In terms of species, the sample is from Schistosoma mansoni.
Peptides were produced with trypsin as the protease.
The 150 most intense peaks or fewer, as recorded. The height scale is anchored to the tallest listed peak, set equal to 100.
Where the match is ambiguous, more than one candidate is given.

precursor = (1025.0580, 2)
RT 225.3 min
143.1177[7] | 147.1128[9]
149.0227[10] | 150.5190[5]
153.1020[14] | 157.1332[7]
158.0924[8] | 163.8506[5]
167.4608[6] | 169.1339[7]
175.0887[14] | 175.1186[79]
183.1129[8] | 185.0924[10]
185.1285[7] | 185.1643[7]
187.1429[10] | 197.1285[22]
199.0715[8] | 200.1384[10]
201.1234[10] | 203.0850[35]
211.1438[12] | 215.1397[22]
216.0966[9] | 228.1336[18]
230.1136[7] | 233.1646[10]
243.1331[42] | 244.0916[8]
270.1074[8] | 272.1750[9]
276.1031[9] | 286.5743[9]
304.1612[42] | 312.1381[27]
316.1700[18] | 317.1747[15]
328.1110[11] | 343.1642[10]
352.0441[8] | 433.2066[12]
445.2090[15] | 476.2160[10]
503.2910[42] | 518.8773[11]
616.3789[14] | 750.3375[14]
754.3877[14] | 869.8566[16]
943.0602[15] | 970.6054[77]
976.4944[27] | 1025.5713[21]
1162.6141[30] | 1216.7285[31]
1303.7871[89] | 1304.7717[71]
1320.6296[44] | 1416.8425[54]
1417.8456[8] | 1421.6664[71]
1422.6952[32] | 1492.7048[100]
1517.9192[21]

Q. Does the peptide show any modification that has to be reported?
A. No.

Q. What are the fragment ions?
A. 1303.7871: y11 | 175.1186: y1 | 970.6054: y8 | 1416.8425: y12 | 1320.6296: b12 | 503.2910: y4 | 1216.7285: y10 | 1517.9192: y13 | 616.3789: y5 | 1417.8456: y12 13C | 199.0715: b2-18 | 158.0924: y1-17

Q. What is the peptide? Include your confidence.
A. DTSPMTLSFVLQILSQLR
Reliability: 99%
Looks chimeric with: AMIEIATNTETELTVEER/2 at m/z 1025.50, with 203.0850: b2 | 304.1612: y2 | 316.1700: b3 | 433.2066: y3 | 445.2090: b4 | 976.4944: y8 | 1421.6664: y12 | 1492.7048: y13